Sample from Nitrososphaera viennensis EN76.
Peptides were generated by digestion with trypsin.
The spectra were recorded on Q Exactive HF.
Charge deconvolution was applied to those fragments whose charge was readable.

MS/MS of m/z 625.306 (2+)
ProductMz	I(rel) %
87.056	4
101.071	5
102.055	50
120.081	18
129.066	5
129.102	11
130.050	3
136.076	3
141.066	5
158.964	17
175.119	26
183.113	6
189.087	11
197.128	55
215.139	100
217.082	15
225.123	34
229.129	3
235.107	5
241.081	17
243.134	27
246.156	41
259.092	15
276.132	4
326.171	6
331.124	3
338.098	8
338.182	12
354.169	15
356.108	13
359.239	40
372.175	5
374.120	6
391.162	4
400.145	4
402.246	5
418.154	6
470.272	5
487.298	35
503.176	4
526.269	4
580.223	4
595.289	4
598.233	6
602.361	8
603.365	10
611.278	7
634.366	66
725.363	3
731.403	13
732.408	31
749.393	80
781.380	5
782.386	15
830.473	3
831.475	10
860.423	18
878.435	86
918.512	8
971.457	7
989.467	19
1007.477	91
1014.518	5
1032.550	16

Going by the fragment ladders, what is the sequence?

Precursor record: m/z 625.306 | charge 2+ | neutral mass 1248.597 Da.

y series, read from the C-terminus, beginning at water plus a proton (19.018):
y1 175.119: +156.101 = R
y2 246.156: +71.037 = A
y3 359.239: +113.083 = L/I
y4 487.298: +128.059 = Q
y5 634.366: +147.068 = F
y6 749.393: +115.027 = D
y7 878.435: +129.042 = E
y8 1007.477: +129.042 = E
The gap from the last y ion to the whole peptide (MH+) is 242.13, which corresponds to tentatively E + L/I, or K + N, order unknown

b-ion ladder, read starting at the N-terminus, from a single proton (1.007):
b2 243.134: +242.127 = tentatively E + L/I, or K + N, order unknown
b3 372.175: +129.041 = E

Partial sequence: [gap 242.127]EEDFQLAR. L is written for L/I.

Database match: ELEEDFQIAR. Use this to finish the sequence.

242.127: EL, 242.127 by calculation
The whole peptide comes to 1248.599 Da, against 1248.597 measured.

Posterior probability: 0.99
Interpreted peaks: imm. Q at 101.07 | a(1)+ at 102.06 | imm. F at 120.08 | y(1)+ at 175.12 | a(2)+ at 215.14 | b(2)-H2O+ at 225.12 | y(2)-NH3+ at 229.13 | int(EE-H2O) at 241.08 | b(2)+ at 243.13 | y(2)+ at 246.16 | int(EE) at 259.09 | int(FQ) at 276.13 | b(3)-H2O+ at 354.17 | int(EED-H2O) at 356.11 | y(3)+ at 359.24 | b(3)+ at 372.18 | int(EED) at 374.12 | int(DFQ) at 391.16 | y(4)-NH3+ at 470.27 | y(4)+ at 487.30 | b(5)-H2O+ at 598.23 | y(5)+ at 634.37 | y(6)+ at 749.39 | y(7)-H2O+ at 860.42 | y(7)+ at 878.44 | y(8)-H2O+ at 989.47 | y(8)+ at 1007.48